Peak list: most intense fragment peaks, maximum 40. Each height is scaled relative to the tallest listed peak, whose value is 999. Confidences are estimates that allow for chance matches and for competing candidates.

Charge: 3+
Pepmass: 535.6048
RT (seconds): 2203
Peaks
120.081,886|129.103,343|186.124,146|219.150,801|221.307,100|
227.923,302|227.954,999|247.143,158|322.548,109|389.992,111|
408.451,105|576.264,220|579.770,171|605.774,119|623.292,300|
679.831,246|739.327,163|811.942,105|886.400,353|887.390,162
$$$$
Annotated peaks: 576.26 -> y5, 739.33 -> y6 +Y, 886.40 -> y7 +F, 579.77 -> y10^2 +SGK, 623.29 -> y11^2 +S, 679.83 -> y12^2 +L, 247.14 -> b2 +FV, 129.10 -> y1-H2O, 219.15 -> a2, 186.12 -> int. GK, 120.08 -> imm(F)
Suggested sequence: FVLSSGKFYGDQEK
Estimated probability: 90%
Mods: none
Calculated mass: 1603.7882 Da
Bonds covered: 6 of 13

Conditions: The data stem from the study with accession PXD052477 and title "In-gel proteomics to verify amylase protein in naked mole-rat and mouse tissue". The study's record names Mus musculus and Heterocephalus glaber. Experimental condition: extract: in-gel tryptic digest. Digested with trypsin. Acquisition details: instrument Orbitrap Exploris 480, fragmentation HCD.